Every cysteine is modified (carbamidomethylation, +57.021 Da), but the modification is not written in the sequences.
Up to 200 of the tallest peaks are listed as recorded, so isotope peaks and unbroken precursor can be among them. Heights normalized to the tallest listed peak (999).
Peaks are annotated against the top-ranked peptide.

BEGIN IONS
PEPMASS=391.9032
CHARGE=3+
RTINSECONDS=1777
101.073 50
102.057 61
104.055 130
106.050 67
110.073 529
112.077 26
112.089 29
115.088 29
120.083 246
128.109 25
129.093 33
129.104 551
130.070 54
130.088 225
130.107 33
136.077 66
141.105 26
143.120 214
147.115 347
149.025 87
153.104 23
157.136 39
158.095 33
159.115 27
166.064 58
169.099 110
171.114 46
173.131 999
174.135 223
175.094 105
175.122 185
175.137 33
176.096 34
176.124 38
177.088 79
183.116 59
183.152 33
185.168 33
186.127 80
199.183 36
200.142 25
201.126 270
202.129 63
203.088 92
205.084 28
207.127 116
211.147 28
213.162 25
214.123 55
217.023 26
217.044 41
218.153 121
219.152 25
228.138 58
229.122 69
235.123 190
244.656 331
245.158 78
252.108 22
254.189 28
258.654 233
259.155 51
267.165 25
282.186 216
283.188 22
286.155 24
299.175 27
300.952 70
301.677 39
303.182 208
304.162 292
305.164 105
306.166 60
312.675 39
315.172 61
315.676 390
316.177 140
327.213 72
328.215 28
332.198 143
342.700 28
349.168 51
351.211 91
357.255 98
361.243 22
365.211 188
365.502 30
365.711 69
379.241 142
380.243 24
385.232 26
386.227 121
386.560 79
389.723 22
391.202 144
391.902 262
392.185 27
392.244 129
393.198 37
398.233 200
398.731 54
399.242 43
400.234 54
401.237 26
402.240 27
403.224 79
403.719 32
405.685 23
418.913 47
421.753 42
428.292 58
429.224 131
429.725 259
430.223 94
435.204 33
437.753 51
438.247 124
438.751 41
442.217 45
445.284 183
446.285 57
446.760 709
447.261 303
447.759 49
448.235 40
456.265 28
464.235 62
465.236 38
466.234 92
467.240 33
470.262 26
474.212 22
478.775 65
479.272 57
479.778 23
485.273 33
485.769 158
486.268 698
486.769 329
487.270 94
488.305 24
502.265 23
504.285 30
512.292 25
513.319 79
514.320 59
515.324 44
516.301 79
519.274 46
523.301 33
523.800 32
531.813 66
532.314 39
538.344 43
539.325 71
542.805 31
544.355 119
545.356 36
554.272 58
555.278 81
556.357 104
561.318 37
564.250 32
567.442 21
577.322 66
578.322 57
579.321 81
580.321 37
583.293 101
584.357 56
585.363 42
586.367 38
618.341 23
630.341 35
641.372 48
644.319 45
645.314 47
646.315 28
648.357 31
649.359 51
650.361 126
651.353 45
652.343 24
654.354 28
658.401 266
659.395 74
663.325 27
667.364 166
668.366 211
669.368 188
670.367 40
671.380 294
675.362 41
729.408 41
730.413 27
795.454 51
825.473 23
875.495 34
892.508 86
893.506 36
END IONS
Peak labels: -
Best match: unassigned
Neutral mass: 1172.688 Da

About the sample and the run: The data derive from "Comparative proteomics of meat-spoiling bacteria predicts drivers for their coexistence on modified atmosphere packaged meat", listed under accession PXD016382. Sample details: material: bacterial cells; medium: meat simulation medium; time: exponential growth phase. Digestion: trypsin. Acquisition: HCD on Q Exactive HF-X.